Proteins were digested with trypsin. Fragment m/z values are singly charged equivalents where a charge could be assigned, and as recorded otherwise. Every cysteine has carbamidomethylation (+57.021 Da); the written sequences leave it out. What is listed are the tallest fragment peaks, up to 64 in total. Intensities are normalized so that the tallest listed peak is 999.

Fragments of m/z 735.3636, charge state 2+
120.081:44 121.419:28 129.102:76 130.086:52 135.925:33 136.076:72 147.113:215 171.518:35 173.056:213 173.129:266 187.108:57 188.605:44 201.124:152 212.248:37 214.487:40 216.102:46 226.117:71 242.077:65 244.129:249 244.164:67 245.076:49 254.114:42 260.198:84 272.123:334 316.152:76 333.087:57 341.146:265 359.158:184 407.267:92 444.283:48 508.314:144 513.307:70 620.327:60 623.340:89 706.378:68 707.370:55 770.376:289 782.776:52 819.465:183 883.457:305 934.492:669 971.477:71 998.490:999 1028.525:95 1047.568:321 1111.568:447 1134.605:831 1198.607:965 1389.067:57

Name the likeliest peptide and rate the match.
1. DGVSLDLM(+15.99)DTFLK | very strong, 99%

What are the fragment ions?
998.49 [y(8)], 1198.61 [y(10)], 1134.61 [y(10)-CH4SO], 934.49 [y(8)-CH4SO], 1111.57 [y(9)], 272.12 [b(3)], 1047.57 [y(9)-CH4SO], 883.46 [y(7)], 770.38 [y(6)], 173.13 [int. SL-CO], 341.15 [b(4)-H2O], 244.13 [a(3)], 147.11 [y(1)], 173.06 [b(2)], 359.16 [b(4)], 819.47 [y(7)-CH4SO], 201.12 [int. SL], 508.31 [y(4)], 407.27 [y(3)], 623.34 [y(5)], 260.20 [y(2)], 129.10 [y(1)-H2O], 316.15 [int. SLD], 706.38 [y(6)-CH4SO], 187.11 [int. VS], 130.09 [y(1)-NH3], 120.08 [immonium F], 254.11 [b(3)-H2O]

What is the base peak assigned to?
m/z 998.490 is identified as y(8), representing the last 8 residues (DLMDTFLK), charge 1+.

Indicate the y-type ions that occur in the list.
y1, y2, y3, y4, y5, y6, y7, y8, y9 and y10.

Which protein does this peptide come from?
Ankyrin repeat and MYND domain-containing protein 2 (LOC126912202, A0A9R0F1I1, Spodoptera frugiperda), residues 263 to 275; number of other genes with the same peptide: 2.